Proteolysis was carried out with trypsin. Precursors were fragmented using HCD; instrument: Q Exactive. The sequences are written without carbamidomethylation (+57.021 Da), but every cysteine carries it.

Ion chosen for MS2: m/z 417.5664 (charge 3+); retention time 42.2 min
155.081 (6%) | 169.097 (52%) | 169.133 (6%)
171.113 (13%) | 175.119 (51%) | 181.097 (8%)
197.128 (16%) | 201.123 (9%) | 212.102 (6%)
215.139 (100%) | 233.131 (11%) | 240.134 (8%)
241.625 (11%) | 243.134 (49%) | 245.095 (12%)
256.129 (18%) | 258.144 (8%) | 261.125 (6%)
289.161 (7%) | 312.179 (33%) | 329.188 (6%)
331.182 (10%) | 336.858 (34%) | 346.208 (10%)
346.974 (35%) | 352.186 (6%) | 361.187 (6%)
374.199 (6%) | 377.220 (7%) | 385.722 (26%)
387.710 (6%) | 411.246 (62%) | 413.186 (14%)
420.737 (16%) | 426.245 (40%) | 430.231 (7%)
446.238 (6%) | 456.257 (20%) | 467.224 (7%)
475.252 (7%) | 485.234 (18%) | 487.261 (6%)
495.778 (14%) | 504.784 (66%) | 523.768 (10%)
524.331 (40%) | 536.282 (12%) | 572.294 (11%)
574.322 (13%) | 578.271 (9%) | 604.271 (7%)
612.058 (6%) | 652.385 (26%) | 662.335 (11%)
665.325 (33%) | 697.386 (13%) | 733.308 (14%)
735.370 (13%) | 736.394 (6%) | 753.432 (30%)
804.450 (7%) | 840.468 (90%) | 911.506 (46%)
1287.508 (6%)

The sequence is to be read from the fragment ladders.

At charge 3+, a precursor m/z of 417.5664 gives a neutral mass of 1249.677 Da.

We read the y series from the C-terminus, starting from water plus a proton (19.018):
y1 175.119: +156.101 = R
y2 312.179: +137.060 = H
y3 411.246: +99.067 = V
y4 524.331: +113.085 = L/I
y5 652.385: +128.054 = Q
y6 753.432: +101.047 = T
y7 840.468: +87.036 = S
y8 911.506: +71.038 = A
Step from the last y ion to MH+: 339.18 = a gap of unknown composition

These steps get as far as [339.18 Da]ASTQLVHR, leaving the gaps open. Any L could be I.

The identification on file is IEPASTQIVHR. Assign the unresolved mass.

- IEP: calculated 339.179, observed 339.18
Its calculated mass is 1249.678 Da, and the precursor gives 1249.677.

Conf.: near certain
Annotation:
| m/z | ion |
|---|---|
| 169.097 | internal PA |
| 175.119 | y1+ |
| 215.139 | a2+ |
| 243.134 | b2+ |
| 256.129 | internal PAS |
| 312.179 | y2+ |
| 336.858 | y9+++ |
| 377.220 | y6++ |
| 411.246 | y3+ |
| 420.737 | y7++ |
| 430.231 | internal STQI |
| 456.257 | y8++ |
| 485.234 | internal PASTQ |
| 495.778 | y9-H2O++ |
| 504.784 | y9++ |
| 524.331 | y4+ |
| 652.385 | y5+ |
| 753.432 | y6+ |
| 840.468 | y7+ |
| 911.506 | y8+ |